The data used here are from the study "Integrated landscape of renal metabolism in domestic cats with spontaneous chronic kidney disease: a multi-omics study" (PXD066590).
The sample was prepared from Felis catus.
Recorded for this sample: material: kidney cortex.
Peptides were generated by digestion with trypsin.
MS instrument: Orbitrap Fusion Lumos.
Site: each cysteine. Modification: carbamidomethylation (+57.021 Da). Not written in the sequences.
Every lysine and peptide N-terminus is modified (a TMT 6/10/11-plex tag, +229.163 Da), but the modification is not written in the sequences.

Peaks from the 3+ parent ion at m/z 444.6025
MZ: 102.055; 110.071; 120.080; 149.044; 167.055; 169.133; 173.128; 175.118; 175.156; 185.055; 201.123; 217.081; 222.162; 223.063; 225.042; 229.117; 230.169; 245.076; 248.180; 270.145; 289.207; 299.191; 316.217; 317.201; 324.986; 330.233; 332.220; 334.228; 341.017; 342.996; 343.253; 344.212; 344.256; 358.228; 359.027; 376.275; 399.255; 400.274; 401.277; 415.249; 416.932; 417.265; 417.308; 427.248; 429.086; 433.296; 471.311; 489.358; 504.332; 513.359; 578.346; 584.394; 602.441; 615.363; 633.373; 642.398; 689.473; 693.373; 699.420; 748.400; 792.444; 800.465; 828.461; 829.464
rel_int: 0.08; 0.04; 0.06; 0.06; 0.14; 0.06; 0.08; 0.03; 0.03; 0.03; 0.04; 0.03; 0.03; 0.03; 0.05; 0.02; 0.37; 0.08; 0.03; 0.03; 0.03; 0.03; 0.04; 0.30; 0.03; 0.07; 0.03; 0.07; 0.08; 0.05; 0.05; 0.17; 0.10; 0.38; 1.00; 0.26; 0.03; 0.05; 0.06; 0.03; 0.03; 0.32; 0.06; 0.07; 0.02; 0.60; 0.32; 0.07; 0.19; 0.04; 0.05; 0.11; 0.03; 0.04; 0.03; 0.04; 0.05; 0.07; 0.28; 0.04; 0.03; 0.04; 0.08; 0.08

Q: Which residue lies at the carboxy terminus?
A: Residue: lysine (K).

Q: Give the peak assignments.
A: 376.275 (y_1 +K) | 433.296 (y_2 +G) | 504.332 (y_3 +A) | 633.373 (y_4 +E) | 358.228 (b_1 +Q) | 699.420 (b_4 +VIE) | 828.461 (b_5 +E) | 615.363 (y_4-H2O) | 330.233 (a_1) | 800.465 (a_5) | 102.055 (immonium E) | 230.169 (intact tag) | 829.464 (b_5 isotope)

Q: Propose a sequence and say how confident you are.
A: QVIEEAGK
Confidence: 0.95